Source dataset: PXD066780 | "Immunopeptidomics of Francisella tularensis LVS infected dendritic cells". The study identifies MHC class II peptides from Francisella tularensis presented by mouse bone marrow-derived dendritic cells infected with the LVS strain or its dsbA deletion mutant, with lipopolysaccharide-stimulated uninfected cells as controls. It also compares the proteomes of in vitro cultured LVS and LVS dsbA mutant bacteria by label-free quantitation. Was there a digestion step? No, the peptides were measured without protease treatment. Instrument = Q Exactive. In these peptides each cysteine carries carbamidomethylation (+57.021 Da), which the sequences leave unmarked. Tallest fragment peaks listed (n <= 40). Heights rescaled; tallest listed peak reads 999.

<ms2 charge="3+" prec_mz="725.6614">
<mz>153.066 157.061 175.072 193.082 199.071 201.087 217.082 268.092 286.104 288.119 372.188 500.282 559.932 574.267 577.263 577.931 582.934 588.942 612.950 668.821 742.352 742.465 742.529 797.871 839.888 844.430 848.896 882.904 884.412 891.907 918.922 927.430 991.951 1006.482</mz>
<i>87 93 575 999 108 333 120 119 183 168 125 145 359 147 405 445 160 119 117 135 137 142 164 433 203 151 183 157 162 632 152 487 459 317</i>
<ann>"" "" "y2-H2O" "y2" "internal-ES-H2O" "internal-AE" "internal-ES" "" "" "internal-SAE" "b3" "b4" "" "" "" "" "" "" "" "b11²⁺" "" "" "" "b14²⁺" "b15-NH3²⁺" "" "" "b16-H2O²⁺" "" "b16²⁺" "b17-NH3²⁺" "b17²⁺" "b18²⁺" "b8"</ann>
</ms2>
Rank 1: KNEKDDLYKDSSGNTSAESS (confidence 0.90)
Mods: none
Molecular formula: C87H139N25O40
Theoretical neutral mass: 2173.9611 Da
Mass error: +0.6 ppm
Matched intensity: 64%
Bonds covered: 8 of 19
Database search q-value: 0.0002
Neutral mass: 2173.962 Da
Order not shown by the fragments: K1-E3, D5-Y8, K9-S11, S12-N14, T15-S16